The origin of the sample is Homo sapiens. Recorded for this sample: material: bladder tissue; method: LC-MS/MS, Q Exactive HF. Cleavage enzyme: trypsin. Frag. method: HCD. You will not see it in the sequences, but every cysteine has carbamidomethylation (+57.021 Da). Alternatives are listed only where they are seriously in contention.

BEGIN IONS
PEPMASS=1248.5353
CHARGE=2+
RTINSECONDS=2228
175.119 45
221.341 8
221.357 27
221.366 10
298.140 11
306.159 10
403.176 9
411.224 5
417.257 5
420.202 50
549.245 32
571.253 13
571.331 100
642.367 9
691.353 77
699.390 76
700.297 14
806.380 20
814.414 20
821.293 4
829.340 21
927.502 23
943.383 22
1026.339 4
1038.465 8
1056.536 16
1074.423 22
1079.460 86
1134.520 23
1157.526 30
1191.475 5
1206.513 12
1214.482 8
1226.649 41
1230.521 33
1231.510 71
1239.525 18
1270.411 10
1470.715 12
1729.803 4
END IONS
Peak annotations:
y_1 +R: 175.119
y_4 +GGK: 417.257
y_6 +PG: 571.331
y_7 +A: 642.367
y_8 +G: 699.390
y_9 +D: 814.414
y_10 +L: 927.502
y_11 +E: 1056.536
y_13 +GL: 1226.649
y_15 +ED: 1470.715
y_18 +SGD: 1729.803
b_12: 1026.339
b_14 +ED: 1270.411
prec-H2O(2+): 1239.525
Match: CSSSSGGGSSGDEDGLELDGAPGGGKR (fairly confident, 90%)
Matched intensity: 38%; Bonds covered: 11 of 26; Taxon: Homo sapiens; Neutral mass: 2495.056 Da